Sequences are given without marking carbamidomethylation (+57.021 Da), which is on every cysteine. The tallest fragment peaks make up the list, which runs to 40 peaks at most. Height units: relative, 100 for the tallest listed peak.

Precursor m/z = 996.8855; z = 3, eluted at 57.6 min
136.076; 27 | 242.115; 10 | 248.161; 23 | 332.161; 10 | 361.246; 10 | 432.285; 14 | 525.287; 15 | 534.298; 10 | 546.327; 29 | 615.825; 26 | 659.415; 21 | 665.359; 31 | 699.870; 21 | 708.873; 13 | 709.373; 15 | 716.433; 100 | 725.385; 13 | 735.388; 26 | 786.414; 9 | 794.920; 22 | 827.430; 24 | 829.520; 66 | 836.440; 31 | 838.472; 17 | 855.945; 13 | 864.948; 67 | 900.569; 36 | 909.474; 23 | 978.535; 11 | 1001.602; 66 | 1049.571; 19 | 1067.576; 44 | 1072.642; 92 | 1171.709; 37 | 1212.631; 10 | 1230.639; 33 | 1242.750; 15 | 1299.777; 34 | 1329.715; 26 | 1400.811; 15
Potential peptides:
1) APLTVNELGTAYVSATTGAVATALGLNALTK - very likely
2) PALTVNELGTAYVSATTGAVATALGLNALTK - long shot
These differ by one swap of neighbours.
Mods: none | Error: +5.6 ppm | Bond coverage: 18 of 30 | Protein match: Sideroflexin-1 (SFXN1, Q9H9B4) | Residues: 140-170 | Residues whose order the peaks leave open: A1-E7, G9-A11, S14-T16, T22-A23, T30-K31
What each peak is under the best match: 248.161 y2 +TK; 361.246 y3 +L; 432.285 y4 +A; 546.327 y5 +N; 659.415 y6 +L; 716.433 y7 +G; 829.520 y8 +L; 1001.602 y10 +TA; 1072.642 y11 +A; 1171.709 y12 +V; 1242.750 y13 +A; 1299.777 y14 +G; 1400.811 y15 +T; 725.385 b7; 838.472 b8 +L; 1067.576 b11 +GTA; 1230.639 b12 +Y; 1329.715 b13 +V; 978.535 b10-H2O; 1049.571 b11-H2O; 1212.631 b12-H2O; 136.076 Imm-Y

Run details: The biological material was derived from Homo sapiens. Ions fragmented via HCD.